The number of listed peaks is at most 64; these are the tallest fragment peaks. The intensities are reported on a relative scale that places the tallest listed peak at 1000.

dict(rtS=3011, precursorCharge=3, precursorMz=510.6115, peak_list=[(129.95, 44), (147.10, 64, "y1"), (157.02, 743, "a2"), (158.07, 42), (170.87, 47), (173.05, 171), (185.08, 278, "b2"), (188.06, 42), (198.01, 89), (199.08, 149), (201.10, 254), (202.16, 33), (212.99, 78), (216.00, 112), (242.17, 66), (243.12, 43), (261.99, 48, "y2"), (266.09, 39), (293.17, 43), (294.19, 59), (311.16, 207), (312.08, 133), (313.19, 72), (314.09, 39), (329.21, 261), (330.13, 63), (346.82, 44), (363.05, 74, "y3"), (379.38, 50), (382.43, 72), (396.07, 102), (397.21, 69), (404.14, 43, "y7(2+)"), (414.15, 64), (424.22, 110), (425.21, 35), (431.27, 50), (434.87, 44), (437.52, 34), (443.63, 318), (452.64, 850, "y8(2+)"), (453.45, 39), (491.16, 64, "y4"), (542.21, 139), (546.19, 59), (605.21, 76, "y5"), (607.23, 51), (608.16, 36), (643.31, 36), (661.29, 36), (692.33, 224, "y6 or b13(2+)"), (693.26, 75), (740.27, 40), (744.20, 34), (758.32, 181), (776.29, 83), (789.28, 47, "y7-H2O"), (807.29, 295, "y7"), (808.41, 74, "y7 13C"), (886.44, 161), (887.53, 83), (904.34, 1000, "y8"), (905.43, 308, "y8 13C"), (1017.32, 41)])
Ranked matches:
1. ALQSLIPN(deam)SNKTDK (confidence 90%)
2. ALQSLIPNSN(deam)KTDK (confidence 5%)
PTMs: deamidation on N8
Chemical formula: C65H112N18O24
Precursor mass error: +1.9 ppm
Share of listed intensity explained: 50%
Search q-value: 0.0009
Observed mass: 1528.813 Da

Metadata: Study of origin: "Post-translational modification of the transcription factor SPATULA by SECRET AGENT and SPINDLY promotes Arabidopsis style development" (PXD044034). Species of origin: Arabidopsis thaliana. Proteins were digested with trypsin. Spectra were recorded on Orbitrap Fusion using HCD fragmentation. Fragments were measured at unit resolution, so match them within 0.5 m/z.